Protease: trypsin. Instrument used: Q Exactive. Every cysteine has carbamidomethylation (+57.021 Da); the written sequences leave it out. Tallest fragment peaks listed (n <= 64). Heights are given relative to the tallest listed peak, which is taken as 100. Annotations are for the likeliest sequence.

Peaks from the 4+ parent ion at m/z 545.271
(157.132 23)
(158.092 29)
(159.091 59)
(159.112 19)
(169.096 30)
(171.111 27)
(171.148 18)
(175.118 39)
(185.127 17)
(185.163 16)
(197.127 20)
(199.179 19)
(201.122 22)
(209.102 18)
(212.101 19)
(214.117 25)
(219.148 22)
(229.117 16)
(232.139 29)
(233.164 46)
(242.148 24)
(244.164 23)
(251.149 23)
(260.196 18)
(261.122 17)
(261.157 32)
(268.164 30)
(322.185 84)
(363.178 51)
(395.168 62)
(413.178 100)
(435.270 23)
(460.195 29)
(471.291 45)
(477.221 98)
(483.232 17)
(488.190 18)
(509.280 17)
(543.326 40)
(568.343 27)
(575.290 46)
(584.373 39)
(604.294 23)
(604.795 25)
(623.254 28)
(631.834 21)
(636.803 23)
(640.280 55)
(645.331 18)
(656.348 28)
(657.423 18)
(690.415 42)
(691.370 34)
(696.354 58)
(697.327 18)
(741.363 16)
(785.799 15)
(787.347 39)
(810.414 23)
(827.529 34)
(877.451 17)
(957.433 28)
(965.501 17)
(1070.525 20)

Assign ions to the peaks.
[(175.118, "y1"), (232.139, "y2"), (363.178, "y3"), (477.221, "y4"), (640.280, "y5"), (787.347, "y6"), (185.127, "b2"), (322.185, "b3"), (435.270, "b4"), (575.290, "b10^2"), (631.834, "b11^2"), (696.354, "b12^2"), (158.092, "y1-NH3"), (460.195, "y4-NH3"), (623.254, "y5-NH3"), (157.132, "a2")]

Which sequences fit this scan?
* LAHLTDMRPNLEFYNMGR (99%)

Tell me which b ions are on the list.
b2, b3, b4, b10, b11 and b12.